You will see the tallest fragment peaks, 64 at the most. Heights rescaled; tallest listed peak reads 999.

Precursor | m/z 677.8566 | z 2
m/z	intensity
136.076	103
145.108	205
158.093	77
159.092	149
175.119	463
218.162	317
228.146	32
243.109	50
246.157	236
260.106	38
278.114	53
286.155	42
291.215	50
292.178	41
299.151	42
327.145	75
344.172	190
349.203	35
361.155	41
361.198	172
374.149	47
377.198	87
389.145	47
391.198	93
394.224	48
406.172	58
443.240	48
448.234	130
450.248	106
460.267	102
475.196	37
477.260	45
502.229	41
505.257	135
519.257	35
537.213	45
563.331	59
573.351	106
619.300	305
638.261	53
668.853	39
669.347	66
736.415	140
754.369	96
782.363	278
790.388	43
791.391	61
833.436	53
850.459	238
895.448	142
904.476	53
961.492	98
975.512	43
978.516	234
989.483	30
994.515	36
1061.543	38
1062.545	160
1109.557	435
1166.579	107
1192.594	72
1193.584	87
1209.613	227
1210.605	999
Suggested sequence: [iTRAQ4plex]-TMQNYLVWR
Conf.: near certain
Next best: none close
Formula: C59[13C]3H95N16[15N]O15S; Calculated monoisotopic mass: 1353.6985 Da; Precursor mass error: +0.1 ppm; Bond coverage: 8 of 8; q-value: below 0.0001; Taxon: Mus musculus; Residues the ladder does not order: none
Ions assigned: 136.076 imm(Y); 145.108 cleaved tag; 158.093 y1-17; 159.092 imm(W); 175.119 y1; 218.162 a1; 243.109 internal QN; 246.157 b1; 260.106 internal MQ; 278.114 internal NY; 286.155 internal VW; 344.172 y2-17; 349.203 a2; 361.198 y2; 374.149 internal MQN; 377.198 b2; 391.198 internal NYL; 406.172 internal QNY; 443.240 y3-17; 460.267 y3; 477.260 a3; 505.257 b3; 519.257 internal QNYL; 537.213 internal MQNY; 573.351 y4; 619.300 b4; 668.853 parent-18^2; 669.347 parent-17^2; 736.415 y5; 754.369 a5; 782.363 b5; 833.436 y6-17; 850.459 y6; 895.448 b6; 961.492 y7-17; 978.516 y7; 994.515 b7; 1109.557 y8

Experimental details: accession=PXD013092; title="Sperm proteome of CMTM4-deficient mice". Sampled organism(s): Mus musculus. For digestion, trypsin was used. The instrument used was Q Exactive.